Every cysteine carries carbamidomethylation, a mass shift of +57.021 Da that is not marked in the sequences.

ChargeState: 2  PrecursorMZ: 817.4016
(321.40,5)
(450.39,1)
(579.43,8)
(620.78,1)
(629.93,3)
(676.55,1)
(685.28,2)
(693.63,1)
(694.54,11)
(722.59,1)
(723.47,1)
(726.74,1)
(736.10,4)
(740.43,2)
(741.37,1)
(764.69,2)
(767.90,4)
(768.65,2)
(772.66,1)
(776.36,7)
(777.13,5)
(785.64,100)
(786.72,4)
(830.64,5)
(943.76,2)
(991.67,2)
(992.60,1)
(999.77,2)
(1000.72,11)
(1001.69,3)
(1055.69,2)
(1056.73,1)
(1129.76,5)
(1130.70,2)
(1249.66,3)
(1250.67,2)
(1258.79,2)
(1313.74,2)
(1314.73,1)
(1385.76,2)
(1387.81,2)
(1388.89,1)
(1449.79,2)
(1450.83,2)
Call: VM[Oxidation]EEEGLK[Label:13C(6)15N(2)]DEEK[Label:13C(6)15N(2)]R[Label:13C(6)15N(4)] (very strong)
Modifications: oxidation on M2, a heavy SILAC label on K8, a heavy SILAC label on K12 and a heavy SILAC label on R13
Matched intensity: 31%
Backbone bonds with an ion: 10 of 12
Protein: Serine/threonine-protein kinase 38 (Stk38, Q91VJ4)
Protein positions: 51-63
Taxon: Mus musculus
Stretches of unproven order: M2-E3, G6-L7
Assigned peaks:
321.40	y2
450.39	y3
579.43	y4
629.93	y10 2+
694.54	y5
767.90	y12 2+
830.64	y6
1000.72	y8
1001.69	y8 isotope
1055.69	b9
1056.73	b9 isotope
1129.76	y9
1130.70	y9 isotope
1258.79	y10
1313.74	b11
1314.73	b11 isotope
1449.79	b12
1450.83	b12 isotope

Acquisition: The material is from Mus musculus. Conditions of this sample: material: embryonic stem cells; silac mix: empty vector IP (light) vs Tet1 FLAG IP (heavy). Protease: trypsin. The measurements used LTQ Orbitrap Velos as the mass spectrometer and CID for fragmentation. The fragment scans are low resolution (about ±0.5 m/z).